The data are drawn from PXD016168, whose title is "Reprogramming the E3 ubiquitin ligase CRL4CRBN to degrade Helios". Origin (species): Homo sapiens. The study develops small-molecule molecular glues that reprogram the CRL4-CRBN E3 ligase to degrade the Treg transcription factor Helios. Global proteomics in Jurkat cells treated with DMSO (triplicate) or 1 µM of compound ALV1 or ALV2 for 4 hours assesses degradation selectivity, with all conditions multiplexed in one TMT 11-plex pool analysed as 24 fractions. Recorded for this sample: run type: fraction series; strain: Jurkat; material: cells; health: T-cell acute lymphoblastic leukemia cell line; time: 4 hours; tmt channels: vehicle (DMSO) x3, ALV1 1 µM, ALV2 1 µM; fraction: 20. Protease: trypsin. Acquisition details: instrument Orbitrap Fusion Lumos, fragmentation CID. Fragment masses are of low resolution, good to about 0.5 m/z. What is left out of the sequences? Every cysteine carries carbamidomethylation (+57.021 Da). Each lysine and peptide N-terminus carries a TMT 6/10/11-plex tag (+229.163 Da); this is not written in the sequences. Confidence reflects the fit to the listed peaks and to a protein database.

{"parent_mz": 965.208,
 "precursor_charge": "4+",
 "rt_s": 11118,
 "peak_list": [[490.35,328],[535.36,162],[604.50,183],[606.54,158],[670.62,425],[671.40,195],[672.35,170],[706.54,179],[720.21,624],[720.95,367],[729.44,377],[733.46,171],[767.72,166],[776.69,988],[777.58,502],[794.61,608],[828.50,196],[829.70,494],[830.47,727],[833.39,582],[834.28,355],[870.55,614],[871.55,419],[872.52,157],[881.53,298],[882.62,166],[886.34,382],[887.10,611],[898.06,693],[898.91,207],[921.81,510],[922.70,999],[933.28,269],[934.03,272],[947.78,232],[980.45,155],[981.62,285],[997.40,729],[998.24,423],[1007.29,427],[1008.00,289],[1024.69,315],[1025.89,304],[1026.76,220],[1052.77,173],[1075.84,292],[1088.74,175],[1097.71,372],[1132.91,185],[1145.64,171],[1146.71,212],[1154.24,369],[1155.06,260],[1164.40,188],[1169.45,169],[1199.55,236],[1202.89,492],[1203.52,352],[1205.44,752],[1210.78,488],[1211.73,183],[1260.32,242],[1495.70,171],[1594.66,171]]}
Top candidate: FLNEHPGGEEVLLEQAGVDASESFEDVGHSSDAR picked at isotope +1 (speculative) / FLNEHPGGEEVLLEQ(+0.98)AGVDASESFEDVGHSSDAR (speculative) / FLN(+0.98)EHPGGEEVLLEQAGVDASESFEDVGHSSDAR (speculative)
Labelled peaks for the first candidate: 776.69 b12++, 997.40 b16++, 720.21 b11++, 870.55 b5+, 833.39 b13++, 670.62 b10++, 871.55 b5+ M+1, 729.44 y7+, 490.35 b2+, 1024.69 b7+, 933.28 y18++, 828.50 y8+, 1132.91 b19++, 604.50 b3+, 733.46 b4+, 535.36 y5+